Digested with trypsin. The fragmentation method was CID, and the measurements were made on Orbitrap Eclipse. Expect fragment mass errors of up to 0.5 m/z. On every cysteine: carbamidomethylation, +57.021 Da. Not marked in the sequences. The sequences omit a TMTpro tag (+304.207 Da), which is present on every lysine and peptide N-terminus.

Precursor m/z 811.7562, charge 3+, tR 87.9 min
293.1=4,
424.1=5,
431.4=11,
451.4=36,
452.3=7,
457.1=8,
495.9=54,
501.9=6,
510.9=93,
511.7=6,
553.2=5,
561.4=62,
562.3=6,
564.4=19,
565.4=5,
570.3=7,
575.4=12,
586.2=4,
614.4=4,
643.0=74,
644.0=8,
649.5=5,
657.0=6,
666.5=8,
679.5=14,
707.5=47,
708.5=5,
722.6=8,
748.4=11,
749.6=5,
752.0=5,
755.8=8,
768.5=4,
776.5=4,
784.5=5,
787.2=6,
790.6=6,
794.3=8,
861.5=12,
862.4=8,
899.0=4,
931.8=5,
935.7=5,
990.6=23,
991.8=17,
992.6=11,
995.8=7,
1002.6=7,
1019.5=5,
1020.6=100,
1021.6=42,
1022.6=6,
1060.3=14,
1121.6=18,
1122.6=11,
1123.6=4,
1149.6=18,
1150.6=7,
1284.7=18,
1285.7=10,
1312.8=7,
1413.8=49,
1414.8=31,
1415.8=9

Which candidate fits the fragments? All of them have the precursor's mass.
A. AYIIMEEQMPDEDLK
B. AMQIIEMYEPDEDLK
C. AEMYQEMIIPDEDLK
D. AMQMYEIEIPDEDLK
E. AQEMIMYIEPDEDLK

B; AMQIIEMYEPDEDLK.

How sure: confident, 99%
Marked peaks: 431.4 -> b5++, 451.4 -> y1, 452.3 -> y1 iso1, 495.9 -> b6++, 510.9 -> y6++, 561.4 -> b7++, 564.4 -> y2, 565.4 -> y2 iso1, 575.4 -> y7++, 643.0 -> b8++, 657.0 -> y8++, 679.5 -> y3, 707.5 -> b9++, 722.6 -> y9++, 748.4 -> b4, 749.6 -> b4 iso1, 755.8 -> b10++, 787.2 -> y10++, 861.5 -> b5, 862.4 -> b5 iso1, 935.7 -> b13++, 990.6 -> b6, 991.8 -> b6 iso1, 1002.6 -> y6-H2O, 1020.6 -> y6, 1021.6 -> y6 iso1, 1121.6 -> b7, 1122.6 -> b7 iso1, 1149.6 -> y7, 1150.6 -> y7 iso1, 1284.7 -> b8, 1285.7 -> b8 iso1, 1312.8 -> y8, 1413.8 -> b9, 1414.8 -> b9 iso1